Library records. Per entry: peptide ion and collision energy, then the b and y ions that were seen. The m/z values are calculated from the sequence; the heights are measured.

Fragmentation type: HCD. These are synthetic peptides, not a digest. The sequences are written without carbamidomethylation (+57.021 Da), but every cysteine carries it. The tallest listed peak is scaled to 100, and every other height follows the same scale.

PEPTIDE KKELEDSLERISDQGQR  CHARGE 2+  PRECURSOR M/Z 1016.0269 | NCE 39
175.119 | 40% "y1"
257.197 | 8% "b2"
360.199 | 4% "y3"
386.240 | 6% "b3"
480.254 | 5% "y8++"
488.258 | 100% "y4"
499.324 | 4% "b4"
603.284 | 5% "y5"
644.834 | 46% "y11++"
690.317 | 12% "y6"
702.347 | 8% "y12++"
743.393 | 6% "b6"
772.402 | 4% "b13++"
803.401 | 12% "y7"
823.411 | 9% "y14++"
887.932 | 5% "y15++"
1228.653 | 8% "b10"
1543.796 | 5% "b13"

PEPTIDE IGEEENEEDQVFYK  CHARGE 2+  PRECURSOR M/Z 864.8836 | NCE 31
147.113 | 35% "y1"
171.113 | 36% "b2"
300.155 | 37% "b3"
310.176 | 70% "y2"
429.198 | 22% "b4"
457.245 | 100% "y3"
556.313 | 28% "y4"
558.241 | 11% "b5"
672.284 | 3% "b6"
684.372 | 29% "y5"
799.398 | 37% "y6"
801.326 | 8% "b7"
808.342 | 3% "y13++"
928.441 | 64% "y7"
1045.396 | 9% "b9"
1057.484 | 43% "y8"
1171.527 | 70% "y9"
1173.454 | 9% "b10"
1272.523 | 7% "b11"
1300.569 | 40% "y10"
1429.612 | 24% "y11"
1558.654 | 3% "y12"
1615.676 | 16% "y13"

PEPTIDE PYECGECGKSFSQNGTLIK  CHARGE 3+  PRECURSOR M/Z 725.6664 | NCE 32
147.113 | 100% "y1"
187.144 | 22% "y3++"
260.197 | 47% "y2"
261.123 | 81% "b2"
611.843 | 26% "y11++"
645.393 | 36% "y6"
720.369 | 25% "y13++"
813.401 | 26% "y15++"
860.484 | 37% "y8"
893.417 | 66% "y16++"
957.938 | 82% "y17++"
1007.552 | 29% "y9"
1039.469 | 68% "y18++"
1094.584 | 64% "y10"

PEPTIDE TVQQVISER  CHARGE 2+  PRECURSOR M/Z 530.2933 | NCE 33
175.119 | 29% "y1"
201.123 | 29% "b2"
252.642 | 2% "y4++"
302.177 | 1% "y5++"
304.162 | 8% "y2"
329.182 | 13% "b3"
391.194 | 61% "y3"
430.235 | 4% "y7++"
457.241 | 7% "b4"
504.278 | 79% "y4"
556.309 | 3% "b5"
603.346 | 68% "y5"
731.405 | 71% "y6"
859.463 | 100% "y7"
958.532 | 2% "y8"

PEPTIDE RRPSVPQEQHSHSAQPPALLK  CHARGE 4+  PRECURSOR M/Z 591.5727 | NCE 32
147.113 | 37% "y1"
187.144 | 7% "y3++"
260.197 | 18% "y2"
373.281 | 5% "y3"
405.883 | 8% "b10+++"
434.894 | 11% "b11+++"
475.762 | 13% "b8++"
480.580 | 15% "b12+++"
509.591 | 17% "b13+++"
531.309 | 11% "y10++"
533.270 | 13% "b14+++"
539.791 | 14% "b9++"
541.371 | 6% "y5"
575.956 | 100% "b15+++"
589.976 | 6% "y16+++"
608.307 | 32% "b16+++"
608.321 | 32% "b10++"
638.424 | 50% "y6"
640.658 | 7% "b17+++"
651.837 | 19% "b11++"
664.337 | 49% "b18+++"
702.031 | 10% "b19+++"
799.401 | 11% "b14++"
837.519 | 10% "y8"
863.430 | 69% "b15++"
884.460 | 7% "y16++"
924.551 | 18% "y9"
996.001 | 17% "b18++"
1052.543 | 9% "b19++"